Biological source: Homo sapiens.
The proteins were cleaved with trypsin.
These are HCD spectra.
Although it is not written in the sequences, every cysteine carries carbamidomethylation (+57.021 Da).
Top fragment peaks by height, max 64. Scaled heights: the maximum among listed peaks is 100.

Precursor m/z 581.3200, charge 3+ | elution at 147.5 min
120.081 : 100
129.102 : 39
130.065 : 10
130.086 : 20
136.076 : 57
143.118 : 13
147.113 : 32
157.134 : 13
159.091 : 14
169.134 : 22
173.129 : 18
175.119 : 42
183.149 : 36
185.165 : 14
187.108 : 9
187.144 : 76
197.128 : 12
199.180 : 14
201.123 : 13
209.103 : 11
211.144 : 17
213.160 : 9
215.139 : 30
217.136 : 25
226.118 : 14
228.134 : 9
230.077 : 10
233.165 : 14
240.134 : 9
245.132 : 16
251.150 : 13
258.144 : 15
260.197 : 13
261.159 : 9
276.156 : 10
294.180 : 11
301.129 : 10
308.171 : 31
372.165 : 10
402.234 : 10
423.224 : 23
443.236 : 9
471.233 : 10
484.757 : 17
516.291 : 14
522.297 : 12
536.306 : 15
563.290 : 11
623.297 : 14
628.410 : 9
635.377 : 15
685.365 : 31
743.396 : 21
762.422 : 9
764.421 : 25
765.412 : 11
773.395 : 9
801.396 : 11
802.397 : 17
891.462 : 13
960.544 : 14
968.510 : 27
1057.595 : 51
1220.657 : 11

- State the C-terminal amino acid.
  That is lysine (K).

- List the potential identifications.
  TLVAHYPPVQ[+0.9840]VLFEK (0.99)

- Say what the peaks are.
  120.081 -> immonium F | 129.102 -> y1-H2O | 130.086 -> y1-NH3 | 136.076 -> immonium Y | 147.113 -> y1 | 185.165 -> internal LV-CO | 187.144 -> a2 | 197.128 -> b2-H2O | 209.103 -> internal AH | 213.160 -> internal LV | 215.139 -> b2 | 233.165 -> internal LF-CO | 258.144 -> y2-H2O | 261.159 -> internal LF | 276.156 -> y2 | 294.180 -> internal PPV | 301.129 -> internal HY | 308.171 -> internal VAH | 372.165 -> internal AHY | 423.224 -> y3 | 471.233 -> internal VAHY | 536.306 -> y4 | 635.377 -> y5 | 685.365 -> b6 | 764.421 -> y6 | 960.544 -> y8 | 1057.595 -> y9 | 1220.657 -> y10

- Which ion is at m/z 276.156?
  Identity of m/z 276.156: y2 - the last 2 residues (EK), charge 1+.